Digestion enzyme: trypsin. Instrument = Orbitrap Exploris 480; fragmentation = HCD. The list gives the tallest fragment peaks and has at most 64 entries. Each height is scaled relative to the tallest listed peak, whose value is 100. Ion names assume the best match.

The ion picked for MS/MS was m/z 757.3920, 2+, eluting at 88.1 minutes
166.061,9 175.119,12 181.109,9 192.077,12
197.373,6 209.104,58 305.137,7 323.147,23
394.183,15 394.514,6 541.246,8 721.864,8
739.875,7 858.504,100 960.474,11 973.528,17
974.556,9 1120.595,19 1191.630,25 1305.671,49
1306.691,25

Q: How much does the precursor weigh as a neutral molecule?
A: Multiplying (m/z − 1.00728) by 2 gives a neutral mass of 1512.769 Da.

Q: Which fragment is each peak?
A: {"175.119": "y1", "181.109": "a2", "209.104": "b2", "305.137": "b3-H2O", "323.147": "b3", "394.183": "b4", "541.246": "b5", "721.864": "y13²⁺", "858.504": "y8", "973.528": "y9", "1120.595": "y10", "1191.630": "y11", "1305.671": "y12"}

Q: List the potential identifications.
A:
1. AHNAFDPSSVLLSR - secure, 99%

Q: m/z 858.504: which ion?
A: Identity of m/z 858.504: y8 - the last 8 residues (PSSVLLSR), charge 1+.